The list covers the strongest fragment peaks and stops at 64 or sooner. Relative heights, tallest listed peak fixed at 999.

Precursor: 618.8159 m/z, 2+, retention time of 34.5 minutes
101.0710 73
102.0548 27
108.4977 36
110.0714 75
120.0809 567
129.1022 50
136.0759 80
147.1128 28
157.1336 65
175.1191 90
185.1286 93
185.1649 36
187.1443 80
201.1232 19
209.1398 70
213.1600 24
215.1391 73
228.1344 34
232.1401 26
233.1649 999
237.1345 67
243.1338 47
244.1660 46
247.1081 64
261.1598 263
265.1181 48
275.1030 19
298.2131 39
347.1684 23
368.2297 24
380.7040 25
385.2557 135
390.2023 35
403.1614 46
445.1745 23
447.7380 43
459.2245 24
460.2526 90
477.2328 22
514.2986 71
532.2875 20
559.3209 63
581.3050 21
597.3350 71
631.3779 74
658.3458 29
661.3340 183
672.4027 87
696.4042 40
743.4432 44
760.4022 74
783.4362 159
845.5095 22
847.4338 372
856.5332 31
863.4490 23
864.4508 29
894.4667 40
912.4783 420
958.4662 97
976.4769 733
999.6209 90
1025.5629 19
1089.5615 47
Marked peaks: 175.1191 y1+ +R, 385.2557 y3+ +PL, 514.2986 y4+ +E, 661.3340 y5+ +M[+15.9949], 760.4022 y6+ +V, 380.7040 y6++, 847.4338 y7+ +S, 976.4769 y8+ +E, 1089.5615 y9+ +I, 261.1598 b2+ +FI, 390.2023 b3+ +E, 477.2328 b4+ +S, 368.2297 y3-NH3+, 597.3350 y5-CH4SO+, 696.4042 y6-CH4SO+, 783.4362 y7-CH4SO+, 912.4783 y8-CH4SO+, 958.4662 y8-H2O+, 1025.5629 y9-CH4SO+, 459.2245 b4-H2O+, 233.1649 a2+, 215.1391 internal-IE-CO, 243.1338 internal-IE, 102.0548 imm(E), 120.0809 imm(F)
Proposed sequence: FIESVM[+15.9949]EPLR (prob. 99%)
Modifications: oxidation on M6 | Molecular formula: C55H89N13O17S | Monoisotopic mass: 1235.6220 Da | Share of listed intensity explained: 71% | Cleavages seen: 8 of 9 | Observed mass: 1235.617 Da | Order not shown by the fragments: P8-L9

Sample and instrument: Digestion: trypsin. The fragmentation method was HCD, and the measurements were made on Orbitrap Exploris 480.